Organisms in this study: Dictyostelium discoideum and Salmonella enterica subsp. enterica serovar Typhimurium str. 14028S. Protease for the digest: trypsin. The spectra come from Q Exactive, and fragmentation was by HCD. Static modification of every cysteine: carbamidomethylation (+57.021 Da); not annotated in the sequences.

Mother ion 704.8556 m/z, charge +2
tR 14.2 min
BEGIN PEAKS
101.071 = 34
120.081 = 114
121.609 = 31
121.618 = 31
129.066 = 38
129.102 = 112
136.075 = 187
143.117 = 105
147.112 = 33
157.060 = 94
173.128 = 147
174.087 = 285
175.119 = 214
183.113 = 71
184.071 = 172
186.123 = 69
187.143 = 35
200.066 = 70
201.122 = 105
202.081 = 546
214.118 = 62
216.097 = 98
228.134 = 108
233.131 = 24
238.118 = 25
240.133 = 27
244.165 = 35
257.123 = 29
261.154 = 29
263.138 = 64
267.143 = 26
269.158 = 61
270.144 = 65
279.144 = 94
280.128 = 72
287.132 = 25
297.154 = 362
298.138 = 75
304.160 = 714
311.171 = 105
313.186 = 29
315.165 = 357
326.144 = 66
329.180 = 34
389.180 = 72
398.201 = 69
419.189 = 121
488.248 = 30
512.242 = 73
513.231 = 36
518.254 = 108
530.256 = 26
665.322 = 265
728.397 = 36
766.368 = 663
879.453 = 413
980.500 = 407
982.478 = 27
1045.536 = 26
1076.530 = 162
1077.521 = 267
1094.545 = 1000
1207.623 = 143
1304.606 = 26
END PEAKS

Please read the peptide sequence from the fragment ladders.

From precursor m/z 704.8556 and charge 2+, the neutral mass comes to 1407.697 Da.

From a start of water plus a proton (19.018), the y ions read from the C-terminal end:
y1 175.119: +156.101 = R
y2 304.160: +129.041 = E
y3 419.189: +115.029 = D
y4 518.254: +99.065 = V
y5 665.322: +147.068 = F
y6 766.368: +101.046 = T
y7 879.453: +113.085 = L/I
y8 980.500: +101.047 = T
y9 1094.545: +114.045 = N
y10 1207.623: +113.078 = L/I
The whole peptide (MH+) lies 201.08 above the last y ion, matching maybe N + S; order not shown

b series, N-terminal end first, starting from the mass of a proton (1.007):
b2 202.081: +201.074 = maybe N + S; order not shown
b3 315.165: +113.084 = L/I
b5 530.256: +215.091 = maybe N + T, or Q + S; order not shown

That gives {201.074}LNTLTFVDER; these steps do not settle the rest. I and L are not distinguished.

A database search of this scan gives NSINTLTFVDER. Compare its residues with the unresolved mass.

Gap 201.074 -> NS (201.075)
Whole peptide: calculated 1407.699 Da, measured 1407.697.

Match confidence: high
Peak assignments: 175.119 [y1] | 304.160 [y2] | 419.189 [y3] | 518.254 [y4] | 665.322 [y5] | 766.368 [y6] | 879.453 [y7] | 980.500 [y8] | 1094.545 [y9] | 1207.623 [y10] | 202.081 [b2] | 315.165 [b3] | 530.256 [b5] | 287.132 [y2-NH3] | 1076.530 [y9-H2O] | 1077.521 [y9-NH3] | 184.071 [b2-H2O] | 297.154 [b3-H2O] | 298.138 [b3-NH3] | 512.242 [b5-H2O] | 513.231 [b5-NH3] | 174.087 [a2] | 173.128 [internal SI-CO] | 183.113 [internal SI-H2O] | 201.122 [internal SI] | 216.097 [internal NT] | 228.134 [internal IN] | 311.171 [internal INT-H2O] | 329.180 [internal INT] | 120.081 [F immonium]